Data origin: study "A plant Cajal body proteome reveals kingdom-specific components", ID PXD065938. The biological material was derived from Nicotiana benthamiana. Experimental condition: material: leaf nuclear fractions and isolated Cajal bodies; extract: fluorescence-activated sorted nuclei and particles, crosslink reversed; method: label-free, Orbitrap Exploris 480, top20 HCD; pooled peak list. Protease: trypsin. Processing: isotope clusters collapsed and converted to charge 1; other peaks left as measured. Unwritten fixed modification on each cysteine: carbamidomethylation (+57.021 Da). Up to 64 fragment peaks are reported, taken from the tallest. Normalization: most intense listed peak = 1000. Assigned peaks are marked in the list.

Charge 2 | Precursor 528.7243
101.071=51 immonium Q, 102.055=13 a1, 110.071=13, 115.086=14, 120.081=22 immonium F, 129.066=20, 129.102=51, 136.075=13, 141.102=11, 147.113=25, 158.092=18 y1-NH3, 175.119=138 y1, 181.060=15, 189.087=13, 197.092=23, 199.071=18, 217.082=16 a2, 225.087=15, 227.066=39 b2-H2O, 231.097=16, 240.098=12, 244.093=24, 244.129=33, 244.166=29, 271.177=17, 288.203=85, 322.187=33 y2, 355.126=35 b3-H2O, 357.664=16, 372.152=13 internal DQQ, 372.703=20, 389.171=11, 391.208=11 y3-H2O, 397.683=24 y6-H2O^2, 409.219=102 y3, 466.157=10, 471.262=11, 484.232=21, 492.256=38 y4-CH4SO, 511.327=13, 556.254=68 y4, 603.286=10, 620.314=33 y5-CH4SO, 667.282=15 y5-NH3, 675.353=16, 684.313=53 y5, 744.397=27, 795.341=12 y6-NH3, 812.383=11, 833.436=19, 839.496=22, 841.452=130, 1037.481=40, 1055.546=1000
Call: EDQQM[+15.9949]SFR (confidence 99%)
Molecular formula: C42H65N13O17S
Error: -0.2 ppm
Bond coverage: 5 of 7
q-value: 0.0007
Precursor neutral mass: 1055.434 Da
Residues whose order the peaks leave open: E1-Q3